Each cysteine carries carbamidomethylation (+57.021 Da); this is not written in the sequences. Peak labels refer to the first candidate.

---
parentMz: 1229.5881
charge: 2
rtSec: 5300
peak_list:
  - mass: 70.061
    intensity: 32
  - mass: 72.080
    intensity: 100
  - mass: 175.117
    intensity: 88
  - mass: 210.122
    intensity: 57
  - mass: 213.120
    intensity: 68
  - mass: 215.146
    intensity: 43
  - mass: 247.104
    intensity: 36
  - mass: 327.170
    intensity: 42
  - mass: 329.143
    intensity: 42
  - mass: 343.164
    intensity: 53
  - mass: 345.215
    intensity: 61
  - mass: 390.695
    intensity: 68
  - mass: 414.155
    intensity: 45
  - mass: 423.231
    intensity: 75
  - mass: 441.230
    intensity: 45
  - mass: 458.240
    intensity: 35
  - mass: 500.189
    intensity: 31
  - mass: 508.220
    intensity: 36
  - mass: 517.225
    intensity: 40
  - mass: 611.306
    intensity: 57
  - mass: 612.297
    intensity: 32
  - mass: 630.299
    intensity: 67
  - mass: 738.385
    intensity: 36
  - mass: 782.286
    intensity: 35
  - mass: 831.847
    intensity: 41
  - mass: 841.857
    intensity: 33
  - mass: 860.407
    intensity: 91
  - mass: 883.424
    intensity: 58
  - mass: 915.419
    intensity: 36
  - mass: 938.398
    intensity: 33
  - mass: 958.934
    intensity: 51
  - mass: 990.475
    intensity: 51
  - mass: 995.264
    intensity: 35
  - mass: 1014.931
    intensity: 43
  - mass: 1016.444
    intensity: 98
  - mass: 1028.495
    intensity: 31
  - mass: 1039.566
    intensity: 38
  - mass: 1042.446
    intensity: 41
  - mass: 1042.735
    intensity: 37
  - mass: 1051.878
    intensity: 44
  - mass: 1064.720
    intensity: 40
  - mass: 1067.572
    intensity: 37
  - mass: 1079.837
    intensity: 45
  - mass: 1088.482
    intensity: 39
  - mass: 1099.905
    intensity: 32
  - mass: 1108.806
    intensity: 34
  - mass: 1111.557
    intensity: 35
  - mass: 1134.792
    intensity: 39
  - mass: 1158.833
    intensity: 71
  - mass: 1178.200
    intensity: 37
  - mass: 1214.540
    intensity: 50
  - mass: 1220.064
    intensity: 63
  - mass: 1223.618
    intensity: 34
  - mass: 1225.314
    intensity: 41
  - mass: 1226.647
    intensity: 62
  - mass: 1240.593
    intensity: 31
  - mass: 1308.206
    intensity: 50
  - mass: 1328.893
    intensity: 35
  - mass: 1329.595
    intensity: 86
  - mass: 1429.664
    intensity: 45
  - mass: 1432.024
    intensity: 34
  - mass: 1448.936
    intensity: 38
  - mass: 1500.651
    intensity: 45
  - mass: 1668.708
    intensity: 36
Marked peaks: 175.12 -> y1, 423.23 -> y3, 1016.44 -> y8, 1329.60 -> y11, 1028.50 -> y18(2+), 517.23 -> b5, 630.30 -> b6, 860.41 -> b8, 500.19 -> b5-17, 612.30 -> b6-18, 1111.56 -> b11-18, 1240.59 -> b12-18, 329.14 -> int VDN, 72.08 -> V immonium
Putative peptide: TSVDNITEGLVELAPDHEDTFR (90%)
Modifications: none
Monoisotopic mass: 2457.1660 Da
Mass error: -1.8 ppm
Matched intensity: 28%
Organism: Haloferax mediterranei
Residues whose order the peaks leave open: T1-D4, T7-E8, G9-V11, E12-A14, P15-D19, T20-F21

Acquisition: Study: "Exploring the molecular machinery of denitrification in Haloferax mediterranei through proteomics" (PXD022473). The sample material stems from Haloferax mediterranei ATCC 33500. Sample conditions: strain: R-4 (ATCC 33500); material: membrane fraction (detergent micelles); genotype: wild type; treatment: anaerobic with 50 mM nitrate (denitrifying); time: 6 days anaerobic incubation; medium: 20% salt water with 0.5% yeast extract; extract: Triton X-100 solubilised membrane proteins; method: reversed-phase peptide LC, positive ESI QTOF, Auto MS/MS. Protease for the digest: trypsin. How were the ions fragmented? By CID.